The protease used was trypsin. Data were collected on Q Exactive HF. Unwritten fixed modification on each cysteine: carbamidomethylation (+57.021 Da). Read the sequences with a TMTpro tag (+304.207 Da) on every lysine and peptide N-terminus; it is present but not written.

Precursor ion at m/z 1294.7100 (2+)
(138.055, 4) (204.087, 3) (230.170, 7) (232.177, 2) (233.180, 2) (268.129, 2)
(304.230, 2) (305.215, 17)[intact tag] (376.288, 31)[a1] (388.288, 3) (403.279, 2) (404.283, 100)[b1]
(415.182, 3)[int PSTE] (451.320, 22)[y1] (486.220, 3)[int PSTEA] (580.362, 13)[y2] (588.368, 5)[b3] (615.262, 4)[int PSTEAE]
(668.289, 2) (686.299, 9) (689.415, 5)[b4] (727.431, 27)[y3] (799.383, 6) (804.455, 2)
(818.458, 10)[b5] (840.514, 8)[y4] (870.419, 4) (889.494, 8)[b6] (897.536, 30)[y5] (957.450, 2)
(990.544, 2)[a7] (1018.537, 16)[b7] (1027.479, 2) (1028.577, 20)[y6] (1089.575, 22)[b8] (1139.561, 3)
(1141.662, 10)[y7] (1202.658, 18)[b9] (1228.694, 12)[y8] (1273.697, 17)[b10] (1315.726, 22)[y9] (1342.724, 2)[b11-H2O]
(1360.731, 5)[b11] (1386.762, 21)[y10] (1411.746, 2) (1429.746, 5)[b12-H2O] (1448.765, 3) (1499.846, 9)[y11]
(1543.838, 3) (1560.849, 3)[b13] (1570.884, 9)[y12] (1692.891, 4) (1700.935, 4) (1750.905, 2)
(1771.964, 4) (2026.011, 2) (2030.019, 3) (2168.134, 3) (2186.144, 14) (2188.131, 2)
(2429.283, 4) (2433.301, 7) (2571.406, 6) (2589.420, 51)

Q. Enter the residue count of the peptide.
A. 19 residues.

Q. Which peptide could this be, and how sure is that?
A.
- VPSTEAEALASSLMGLFEK | confident, 99%

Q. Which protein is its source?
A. Rab GDP dissociation inhibitor beta (Gdi2, P50399), residues 119 to 137.

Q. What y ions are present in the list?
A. y1, y2, y3, y4, y5, y6, y7, y8, y9, y10, y11 and y12.